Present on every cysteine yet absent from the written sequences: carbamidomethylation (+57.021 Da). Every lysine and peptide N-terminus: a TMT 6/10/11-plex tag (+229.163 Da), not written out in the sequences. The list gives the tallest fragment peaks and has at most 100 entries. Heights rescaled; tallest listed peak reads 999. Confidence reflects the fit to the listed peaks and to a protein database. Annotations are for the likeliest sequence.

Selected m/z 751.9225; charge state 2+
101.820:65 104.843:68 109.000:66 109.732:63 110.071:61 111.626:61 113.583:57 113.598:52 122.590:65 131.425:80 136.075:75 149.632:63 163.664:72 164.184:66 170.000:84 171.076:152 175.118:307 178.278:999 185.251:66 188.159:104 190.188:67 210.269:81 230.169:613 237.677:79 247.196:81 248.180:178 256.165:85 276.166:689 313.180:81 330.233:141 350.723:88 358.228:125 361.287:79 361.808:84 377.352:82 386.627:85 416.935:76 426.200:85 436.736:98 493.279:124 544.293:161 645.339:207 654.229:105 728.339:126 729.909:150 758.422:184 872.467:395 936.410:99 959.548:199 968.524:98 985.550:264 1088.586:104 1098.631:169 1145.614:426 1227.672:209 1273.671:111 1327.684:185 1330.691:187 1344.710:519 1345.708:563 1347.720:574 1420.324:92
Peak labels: y(1) at 175.118 | y(2) at 276.166 | y(8) at 959.548 | y(9) at 1088.586 | y(10) at 1145.614 | b(1) at 358.228 | b(3) at 544.293 | b(4) at 645.339 | b(5) at 758.422 | b(6) at 872.467 | b(7) at 985.550 | b(8) at 1098.631 | b(9) at 1227.672 | b(7)-NH3 at 968.524 | a(1) at 330.233 | whole tag at 230.169
Top candidate: QGETLNLLETR - 99%
Monoisotopic mass: 1501.8303 Da
Precursor error: +0.1 ppm
Explained intensity: 40%
Precursor neutral mass: 1501.830 Da
Order not shown by the fragments: none

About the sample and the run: Organisms in this study: Canis lupus familiaris and Angiostrongylus vasorum. Conditions of this sample: material: serum; health: healthy; tmt channels: Angiostrongylus vasorum ESP-treated and PBS control, 5 dogs each; extract: post-polymer N-terminal peptides (TAILS). The proteins were cleaved with trypsin. The fragmentation method was HCD, and the measurements were made on Orbitrap Fusion Lumos.